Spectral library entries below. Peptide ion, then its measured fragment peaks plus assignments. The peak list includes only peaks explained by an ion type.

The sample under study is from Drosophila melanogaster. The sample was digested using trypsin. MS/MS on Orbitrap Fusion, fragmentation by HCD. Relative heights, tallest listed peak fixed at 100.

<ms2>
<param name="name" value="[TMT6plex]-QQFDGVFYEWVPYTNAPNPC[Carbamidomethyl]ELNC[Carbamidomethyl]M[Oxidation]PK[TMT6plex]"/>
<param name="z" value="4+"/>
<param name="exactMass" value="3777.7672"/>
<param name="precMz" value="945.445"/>
<mz>120.081 136.076 159.092 230.169 376.276 387.135 473.328 486.290 547.253 556.367 620.367 697.328 716.399 748.382 780.396 805.405 830.443 876.477 894.442 904.473 943.523 1051.541 1214.605 1329.657 1343.646 1393.656 1540.751</mz>
<I>58 65 100 44 34 12 64 8 14 19 8 9 9 19 9 38 15 21 9 83 11 47 17 14 53 9 11</I>
<annotation>"immonium F" "immonium Y" "immonium W" "cleaved tag" "y1" "int. PC[Carbamidomethyl]E" "y2" "b2" "int. PYTNA" "y3-CH4SO" "y3" "y9 2+" "y4-CH4SO" "b4" "y4" "b5" "y5-CH4SO" "a6" "y5" "b6" "y6-CH4SO" "b7" "b8" "y9-CH4SO" "b9" "y9" "y11-CH4SO"</annotation>
</ms2>
Confidence in the match: 0.99

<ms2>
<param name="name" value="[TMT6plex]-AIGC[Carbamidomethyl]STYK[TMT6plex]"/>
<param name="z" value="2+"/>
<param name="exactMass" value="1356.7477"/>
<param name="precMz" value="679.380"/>
<mz>136.075 230.169 273.211 301.206 376.276 386.296 414.290 471.312 539.338 603.348 631.342 640.387 690.380 718.374 727.419 791.431 819.423 887.449 944.469 1057.552</mz>
<I>8 100 25 54 21 20 19 11 19 12 8 7 5 10 16 8 11 10 35 23</I>
<annotation>"immonium Y" "cleaved tag" "a1" "b1" "y1" "a2" "b2" "b3" "y2" "a4" "b4" "y3" "a5" "b5" "y4" "a6" "b6" "y5" "y6" "y7"</annotation>
</ms2>
Confidence in the match: 0.99

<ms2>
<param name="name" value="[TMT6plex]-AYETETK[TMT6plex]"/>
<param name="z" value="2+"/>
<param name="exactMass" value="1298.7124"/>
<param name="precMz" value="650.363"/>
<mz>136.076 230.170 273.212 301.207 376.276 436.276 464.270 477.323 565.318 588.356 593.313 606.367 641.358 666.365 694.360 707.413 795.410 818.446 823.403 836.455 896.455 924.452 999.519</mz>
<I>11 100 26 39 19 9 22 26 7 3 30 13 6 5 15 24 11 5 23 18 4 9 23</I>
<annotation>"immonium Y" "cleaved tag" "a1" "b1" "y1" "a2" "b2" "y2" "a3" "y3-H2O" "b3" "y3" "p-H2O 2+" "a4" "b4" "y4" "a5" "y5-H2O" "b5" "y5" "a6" "b6" "y6"</annotation>
</ms2>
Confidence in the match: 0.99

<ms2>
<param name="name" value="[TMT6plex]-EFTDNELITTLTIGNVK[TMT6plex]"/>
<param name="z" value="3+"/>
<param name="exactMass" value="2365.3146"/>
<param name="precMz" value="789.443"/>
<mz>120.081 187.144 197.128 215.139 230.170 376.275 475.346 506.280 589.387 607.331 629.384 646.407 722.357 759.492 836.397 860.540 965.440 1050.529 1078.522 1191.612 1192.612</mz>
<I>10 20 9 16 55 55 13 10 18 7 7 60 21 22 32 30 100 10 53 14 17</I>
<annotation>"immonium F" "int. IT-CO" "int. IT-H2O" "int. IT" "cleaved tag" "y1" "y2" "b2" "y3" "b3" "y4-NH3" "y4" "b4" "y5" "b5" "y6" "b6" "a7" "b7" "b8" "b8 isotope"</annotation>
</ms2>
Confidence in the match: 0.99

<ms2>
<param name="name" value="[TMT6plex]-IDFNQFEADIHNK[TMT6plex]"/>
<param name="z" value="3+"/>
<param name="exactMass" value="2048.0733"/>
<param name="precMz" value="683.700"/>
<mz>110.071 120.081 230.169 314.192 315.259 343.254 376.276 458.279 490.320 605.349 847.449</mz>
<I>87 52 100 22 20 14 63 34 61 18 17</I>
<annotation>"immonium H" "immonium F" "cleaved tag" "y3 2+" "a1" "b1" "y1" "b2" "y2" "b3" "b5"</annotation>
</ms2>
Confidence in the match: 0.99